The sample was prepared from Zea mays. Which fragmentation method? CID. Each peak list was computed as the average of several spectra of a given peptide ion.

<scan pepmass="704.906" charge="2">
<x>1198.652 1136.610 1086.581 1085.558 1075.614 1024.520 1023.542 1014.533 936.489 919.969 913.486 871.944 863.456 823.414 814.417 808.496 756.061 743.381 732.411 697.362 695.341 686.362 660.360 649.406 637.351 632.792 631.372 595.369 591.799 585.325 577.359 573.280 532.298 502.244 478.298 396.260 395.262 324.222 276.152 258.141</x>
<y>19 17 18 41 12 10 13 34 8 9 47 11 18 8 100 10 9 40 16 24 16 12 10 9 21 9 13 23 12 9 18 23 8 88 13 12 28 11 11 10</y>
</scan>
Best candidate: PLLATVAGLAPEEK (prob. 0.99)
Modifications: none; Elemental formula: C64H109N15O20; Calculated mass: 1407.7973 Da; Residues the ladder does not order: P1-L2, P11-E12, E13-K14
Explained peaks:
814.417,y8
502.244,y4
913.486,y9
1085.558,y11
743.381,y7
1014.533,y10
395.262,b4
595.369,b6
573.280,y5
1198.652,y12
577.359,b6-18
478.298,b5-18
396.260,b4 M+1
686.362,y6
276.152,y2
324.222,b3
258.141,y2-18